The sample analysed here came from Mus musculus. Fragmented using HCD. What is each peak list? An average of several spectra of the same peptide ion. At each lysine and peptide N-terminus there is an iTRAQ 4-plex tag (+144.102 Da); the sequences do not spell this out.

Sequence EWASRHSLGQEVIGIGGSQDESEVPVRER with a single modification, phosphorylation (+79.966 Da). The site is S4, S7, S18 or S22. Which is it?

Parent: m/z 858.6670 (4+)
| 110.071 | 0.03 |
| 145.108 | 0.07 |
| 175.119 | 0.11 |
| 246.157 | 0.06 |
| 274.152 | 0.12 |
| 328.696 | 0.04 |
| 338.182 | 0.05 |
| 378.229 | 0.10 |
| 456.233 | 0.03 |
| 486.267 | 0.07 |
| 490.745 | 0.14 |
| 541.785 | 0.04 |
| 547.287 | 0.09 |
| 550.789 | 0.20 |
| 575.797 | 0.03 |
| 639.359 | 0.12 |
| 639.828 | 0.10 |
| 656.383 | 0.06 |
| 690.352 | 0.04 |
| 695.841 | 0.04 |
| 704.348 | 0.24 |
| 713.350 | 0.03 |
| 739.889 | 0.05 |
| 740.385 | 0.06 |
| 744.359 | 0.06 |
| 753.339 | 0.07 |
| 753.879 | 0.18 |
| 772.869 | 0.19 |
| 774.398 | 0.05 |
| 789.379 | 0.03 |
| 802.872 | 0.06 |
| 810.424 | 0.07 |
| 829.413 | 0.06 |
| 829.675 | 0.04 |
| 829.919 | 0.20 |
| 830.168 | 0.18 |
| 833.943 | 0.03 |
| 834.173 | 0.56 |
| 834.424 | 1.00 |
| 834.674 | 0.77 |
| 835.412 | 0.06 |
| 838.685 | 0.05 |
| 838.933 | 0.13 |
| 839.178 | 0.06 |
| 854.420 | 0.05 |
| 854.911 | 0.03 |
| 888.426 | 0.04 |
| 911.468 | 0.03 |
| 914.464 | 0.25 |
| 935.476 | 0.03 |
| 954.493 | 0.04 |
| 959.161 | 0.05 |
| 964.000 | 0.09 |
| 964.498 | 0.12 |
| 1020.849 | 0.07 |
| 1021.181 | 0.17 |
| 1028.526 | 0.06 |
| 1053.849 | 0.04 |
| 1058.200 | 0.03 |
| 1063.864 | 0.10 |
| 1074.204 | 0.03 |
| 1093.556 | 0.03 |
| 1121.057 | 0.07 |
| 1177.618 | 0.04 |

When tested against b6++ at 456.233, b5 at 774.398 and b6 at 911.468, the placement at S7 holds and the placement at S4 does not. Localization to S7 is in line with y14++ at 772.869, y17++ at 914.464 and y18++ at 964.000; localization to S18 is not. S7 accounts for y9++ at 550.789, y14++ at 772.869 and y17++ at 914.464, which S22 cannot do. The site is S7, and the peptide is written EWASRHS(ph)LGQEVIGIGGSQDESEVPVRER.

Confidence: very strong, 98%
Peak annotations: 110.071 Imm-H, 145.108 intact tag, 175.119 y1, 246.157 a1, 274.152 b1, 328.696 y5++, 378.229 y6++, 456.233 b6++, 486.267 y8++, 490.745 b7-H3PO4++, 541.785 y9-H2O++, 547.287 b8-H3PO4++, 550.789 y9++, 575.797 b9-H3PO4++, 639.359 y5-NH3, 639.828 b10-H3PO4++, 656.383 y5, 704.348 b11-H3PO4++, 744.359 y13++, 753.339 b11++, 753.879 b12-H3PO4++, 772.869 y14++, 774.398 b5, 802.872 b12++, 810.424 b13-H3PO4++, 829.413 y15++, 834.173 precursor-H3PO4++++, 834.424 precursor-H3PO4++++ iso1, 834.674 precursor-H3PO4++++ iso2, 838.933 b14-H3PO4++, 911.468 b6, 914.464 y17++, 954.493 y8-NH3, 964.000 y18++, 964.498 y18++ iso1, 1028.526 y19++, 1121.057 y21++